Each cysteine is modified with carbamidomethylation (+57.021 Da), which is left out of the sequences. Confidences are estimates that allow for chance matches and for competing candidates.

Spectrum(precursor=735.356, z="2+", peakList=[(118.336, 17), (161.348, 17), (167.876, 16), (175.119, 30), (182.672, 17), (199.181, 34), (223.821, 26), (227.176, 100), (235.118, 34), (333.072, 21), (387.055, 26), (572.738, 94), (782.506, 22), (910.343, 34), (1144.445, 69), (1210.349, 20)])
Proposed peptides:
- ILVPHDGTEMSDR (90%)
Mods: none; Share of listed intensity explained: 56%; Backbone bonds with an ion: 4 of 12; Protein's organism: Nitrososphaera viennensis; Order taken from the database: P4-H5, D6-D12
Interpreted peaks:
* 175.119 = y1
* 199.181 = a2
* 227.176 = b2
* 235.118 = int(PH)
* 572.738 = y10(2+)
* 910.343 = y8

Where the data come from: Sample origin: Nitrososphaera viennensis EN76. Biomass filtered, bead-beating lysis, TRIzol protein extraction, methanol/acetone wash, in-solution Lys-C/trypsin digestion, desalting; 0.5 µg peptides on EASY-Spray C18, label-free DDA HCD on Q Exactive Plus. Sample conditions: strain: EN76; material: cells; treatment: copper limitation (TETA chelator); time: 13 days; extract: TRIzol protein extract. The sample was digested using trypsin. Tandem mass spectra were obtained on Q Exactive Plus. The software merged each recognised isotope cluster into one peak at charge 1.